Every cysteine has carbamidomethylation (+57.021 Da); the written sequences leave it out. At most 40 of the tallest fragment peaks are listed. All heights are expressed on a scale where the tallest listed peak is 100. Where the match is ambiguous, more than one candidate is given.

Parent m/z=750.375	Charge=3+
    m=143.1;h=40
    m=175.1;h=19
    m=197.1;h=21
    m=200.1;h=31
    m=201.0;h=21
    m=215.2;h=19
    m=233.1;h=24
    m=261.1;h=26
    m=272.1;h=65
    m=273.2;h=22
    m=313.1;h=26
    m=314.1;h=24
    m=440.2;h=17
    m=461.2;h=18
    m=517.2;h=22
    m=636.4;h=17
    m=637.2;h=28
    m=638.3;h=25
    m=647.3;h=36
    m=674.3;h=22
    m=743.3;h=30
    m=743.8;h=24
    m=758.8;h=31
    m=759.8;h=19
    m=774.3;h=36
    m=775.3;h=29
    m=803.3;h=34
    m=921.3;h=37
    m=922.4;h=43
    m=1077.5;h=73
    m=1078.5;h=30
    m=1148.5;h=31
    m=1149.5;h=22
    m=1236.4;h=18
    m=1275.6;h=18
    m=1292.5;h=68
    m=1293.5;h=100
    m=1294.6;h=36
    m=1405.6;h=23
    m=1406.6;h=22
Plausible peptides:
#1 AAEIFLAQIGSAGVFHNCSTR	99%
Formula: C98H153N29O30S
Theoretical neutral mass: 2248.1059 Da
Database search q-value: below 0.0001
Organism: Trichodesmium erythraeum
Assignments: 143.1 (b2), 175.1 (y1), 272.1 (b3), 461.2 (y7²⁺), 637.2 (y5), 647.3 (y12²⁺), 774.3 (y6), 803.3 (y15²⁺), 921.3 (y7), 1077.5 (y9), 1078.5 (y9 isotope), 1148.5 (y10), 1149.5 (y10 isotope), 1275.6 (y12-NH3), 1292.5 (y12), 1405.6 (y13), 1406.6 (y13 isotope)

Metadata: Species sampled: Trichodesmium erythraeum IMS101. Conditions of this sample: strain: IMS101. Digest: trypsin. Instrument of acquisition: Orbitrap Fusion. Fragment tolerance: 0.5 m/z.